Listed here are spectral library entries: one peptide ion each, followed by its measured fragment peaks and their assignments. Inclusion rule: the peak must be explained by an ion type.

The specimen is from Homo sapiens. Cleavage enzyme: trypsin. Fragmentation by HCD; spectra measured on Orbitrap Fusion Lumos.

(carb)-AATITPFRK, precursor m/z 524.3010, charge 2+
115.050|17 <b1>
120.081|9 <imm(F)>
129.102|9 <y1-H2O>
186.087|19 <b2>
187.144|11 <internal TI-CO>
215.139|10 <internal TI>
269.124|36 <b3-H2O>
287.135|26 <b3>
324.695|6 <y5^2>
382.208|19 <b4-H2O>
422.755|9 <y7-H2O^2>
431.761|21 <y7^2>
458.274|9 <y8-H2O^2>
467.279|16 <y8^2>
515.295|13 <p-H2O^2>
547.335|60 <y4>
648.382|100 <y5>
761.466|50 <y6>
862.513|34 <y7>
933.550|12 <y8>
Conf.: 85%